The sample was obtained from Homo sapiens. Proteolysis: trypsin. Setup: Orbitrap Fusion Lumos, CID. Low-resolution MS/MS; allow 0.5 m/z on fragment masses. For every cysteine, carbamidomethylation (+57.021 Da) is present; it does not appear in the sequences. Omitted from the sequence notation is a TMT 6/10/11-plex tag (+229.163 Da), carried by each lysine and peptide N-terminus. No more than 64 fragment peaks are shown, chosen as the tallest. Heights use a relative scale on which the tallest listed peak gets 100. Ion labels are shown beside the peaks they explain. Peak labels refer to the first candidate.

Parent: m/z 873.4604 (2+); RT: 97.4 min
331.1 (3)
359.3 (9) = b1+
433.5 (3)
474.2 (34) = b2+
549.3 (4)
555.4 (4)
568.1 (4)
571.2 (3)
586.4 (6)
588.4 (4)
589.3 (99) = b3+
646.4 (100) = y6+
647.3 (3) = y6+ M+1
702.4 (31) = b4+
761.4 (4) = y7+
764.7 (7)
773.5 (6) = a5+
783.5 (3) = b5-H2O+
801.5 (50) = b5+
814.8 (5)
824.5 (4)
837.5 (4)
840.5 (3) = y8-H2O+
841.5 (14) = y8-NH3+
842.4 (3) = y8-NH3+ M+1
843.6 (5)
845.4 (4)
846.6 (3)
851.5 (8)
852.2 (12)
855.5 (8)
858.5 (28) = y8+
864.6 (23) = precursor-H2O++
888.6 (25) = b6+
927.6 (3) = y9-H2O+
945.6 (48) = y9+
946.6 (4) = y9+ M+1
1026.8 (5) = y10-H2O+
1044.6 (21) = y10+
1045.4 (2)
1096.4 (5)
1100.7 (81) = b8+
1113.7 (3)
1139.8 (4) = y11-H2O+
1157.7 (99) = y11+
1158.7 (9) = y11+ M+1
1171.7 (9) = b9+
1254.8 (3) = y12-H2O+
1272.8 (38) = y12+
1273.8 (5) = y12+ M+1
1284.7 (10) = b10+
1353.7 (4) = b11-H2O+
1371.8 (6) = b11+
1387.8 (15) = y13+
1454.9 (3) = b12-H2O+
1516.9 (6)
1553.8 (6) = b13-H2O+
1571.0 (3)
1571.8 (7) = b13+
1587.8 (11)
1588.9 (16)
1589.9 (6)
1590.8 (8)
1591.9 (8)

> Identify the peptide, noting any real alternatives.
EDDLVSPDALSTVR
Match probability: 99%